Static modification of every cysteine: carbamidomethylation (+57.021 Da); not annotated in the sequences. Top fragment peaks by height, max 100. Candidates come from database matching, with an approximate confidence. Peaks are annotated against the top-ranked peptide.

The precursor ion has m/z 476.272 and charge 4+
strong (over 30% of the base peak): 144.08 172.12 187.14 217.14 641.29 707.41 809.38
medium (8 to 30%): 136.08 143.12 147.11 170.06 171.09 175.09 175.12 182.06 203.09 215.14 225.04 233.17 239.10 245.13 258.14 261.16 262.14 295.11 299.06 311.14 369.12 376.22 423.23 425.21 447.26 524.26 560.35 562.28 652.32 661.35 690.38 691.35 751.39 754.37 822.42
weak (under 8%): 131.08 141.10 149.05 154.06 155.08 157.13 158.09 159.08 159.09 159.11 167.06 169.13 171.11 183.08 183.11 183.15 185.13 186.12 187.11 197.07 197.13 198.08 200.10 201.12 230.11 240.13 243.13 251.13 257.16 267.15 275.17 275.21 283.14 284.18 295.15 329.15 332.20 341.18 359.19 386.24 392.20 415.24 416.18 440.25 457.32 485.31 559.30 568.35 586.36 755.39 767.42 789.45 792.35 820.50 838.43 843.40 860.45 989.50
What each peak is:
* 147.11 = y1+
* 562.28 = y5+
* 661.35 = y6+
* 262.14 = y2+
* 989.50 = y9+
* 860.45 = y8+
* 568.35 = b6-H2O+
* 485.31 = b5+
* 386.24 = b4+
* 586.36 = b6+
* 457.32 = a5+
Peptide call: KVSAVTLTIEAQVGKDDK, strong, 90%
Molecular formula: C82H144N22O29 | Theoretical neutral mass: 1901.0470 Da | From protein: Large ribosomal subunit protein bL9 (rplI, A0A0K2G6G8) | Neutral mass: 1901.059 Da | Residues whose order the peaks leave open: K1-A4, L7-I9, A11-Q12, G14-D16

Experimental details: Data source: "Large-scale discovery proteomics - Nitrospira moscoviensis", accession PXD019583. Source organism: Nitrospira moscoviensis. Experimental condition: strain: M-1; genome: NZ_CP011801.1; material: cells; medium: NOB mineral salts medium with nitrite; setting: membrane bioreactor, steady state; extract: membrane protein fraction (DDM solubilised). Peptides were produced with trypsin as the protease. For these measurements the instrument was Q Exactive.